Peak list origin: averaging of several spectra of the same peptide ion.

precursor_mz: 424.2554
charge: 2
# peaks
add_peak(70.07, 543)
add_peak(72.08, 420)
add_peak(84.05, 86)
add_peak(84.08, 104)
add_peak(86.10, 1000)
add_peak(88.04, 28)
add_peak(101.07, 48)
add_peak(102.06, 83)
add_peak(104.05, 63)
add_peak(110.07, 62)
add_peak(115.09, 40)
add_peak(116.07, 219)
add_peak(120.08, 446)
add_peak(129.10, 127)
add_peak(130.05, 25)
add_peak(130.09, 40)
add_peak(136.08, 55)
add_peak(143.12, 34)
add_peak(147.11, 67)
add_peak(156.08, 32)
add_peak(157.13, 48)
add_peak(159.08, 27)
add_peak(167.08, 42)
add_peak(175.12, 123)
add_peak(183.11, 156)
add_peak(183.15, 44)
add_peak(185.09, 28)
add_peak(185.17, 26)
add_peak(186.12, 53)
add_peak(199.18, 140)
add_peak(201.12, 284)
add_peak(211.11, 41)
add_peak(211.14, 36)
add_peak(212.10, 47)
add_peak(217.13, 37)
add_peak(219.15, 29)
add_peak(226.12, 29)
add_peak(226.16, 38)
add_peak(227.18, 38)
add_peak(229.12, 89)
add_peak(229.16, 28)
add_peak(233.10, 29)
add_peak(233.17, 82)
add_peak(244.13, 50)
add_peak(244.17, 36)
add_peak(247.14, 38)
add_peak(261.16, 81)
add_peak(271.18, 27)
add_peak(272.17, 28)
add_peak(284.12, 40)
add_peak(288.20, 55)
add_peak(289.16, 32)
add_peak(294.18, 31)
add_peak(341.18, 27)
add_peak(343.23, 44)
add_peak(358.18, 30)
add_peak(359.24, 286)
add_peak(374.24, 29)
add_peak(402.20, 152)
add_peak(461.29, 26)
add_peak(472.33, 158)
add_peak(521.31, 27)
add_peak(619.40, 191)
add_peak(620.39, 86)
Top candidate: EVFLAIR
Reliability: 0.99
Close rivals: none
Modifications: none; Molecular formula: C40H66N10O10; Calculated monoisotopic mass: 846.4963 Da; Organism: Escherichia coli; Residues whose order the peaks leave open: E1-V2
Annotated peaks: imm V at 72.08 | imm E-H2O at 84.05 | imm L/I at 86.10 | a1 at 102.06 | imm F at 120.08 | y1 at 175.12 | a2 at 201.12 | b2-H2O at 211.11 | int VF-CO at 219.15 | b2 at 229.12 | int FL-CO at 233.17 | int VF at 247.14 | int FL at 261.16 | y2-NH3 at 271.18 | y2 at 288.20 | b3-H2O at 358.18 | y3 at 359.24 | y4 at 472.33 | y5 at 619.40 | y5 M+1 at 620.39

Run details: The sample derives from Escherichia coli. These are HCD spectra.